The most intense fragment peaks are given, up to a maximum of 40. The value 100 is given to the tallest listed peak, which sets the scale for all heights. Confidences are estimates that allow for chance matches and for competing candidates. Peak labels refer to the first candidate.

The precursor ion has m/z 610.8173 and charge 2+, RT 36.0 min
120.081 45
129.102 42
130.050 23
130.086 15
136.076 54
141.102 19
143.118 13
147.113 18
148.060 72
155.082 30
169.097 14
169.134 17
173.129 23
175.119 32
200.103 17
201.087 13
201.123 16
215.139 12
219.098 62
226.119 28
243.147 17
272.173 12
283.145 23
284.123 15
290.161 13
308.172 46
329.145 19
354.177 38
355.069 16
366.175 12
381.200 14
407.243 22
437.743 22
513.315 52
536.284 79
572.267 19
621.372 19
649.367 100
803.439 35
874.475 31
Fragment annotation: y1-H2O at 130.05 | a2 at 143.12 | y1 at 148.06 | int(PG) at 155.08 | int(AQ) at 200.10 | y2-H2O at 201.09 | y2 at 219.10 | int(PGA) at 226.12 | b3-H2O at 290.16 | b3 at 308.17 | y3-H2O at 329.15 | int(PGAQ) at 354.18 | int(HVE) at 366.18 | b4 at 407.24 | b9²⁺ at 437.74 | b5 at 536.28 | y6 at 572.27 | a6 at 621.37 | b6 at 649.37 | b8 at 803.44 | b9 at 874.48
Sequences that fit:
1. GIHVEIPGAQAE [99%]
Elemental formula: C53H85N15O18
Calculated mass: 1219.6197 Da
Error: +0.3 ppm
Explained intensity: 61%
Bond coverage: 8 of 11
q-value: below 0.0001
Neutral mass: 1219.620 Da
Specificity: one end was not made by the enzyme
Order not shown by the fragments: G1-H3, P7-G8

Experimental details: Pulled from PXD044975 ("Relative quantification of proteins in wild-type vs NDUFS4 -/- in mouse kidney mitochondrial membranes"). Taxonomy: Mus musculus. Conditions of this sample: material: kidney mitochondrial membranes; genotype: wild type; health: healthy; time: age 4-5 weeks. The peptides come from proteins digested with trypsin. The mass spectrometer used was Q Exactive HF, with HCD as the fragmentation method.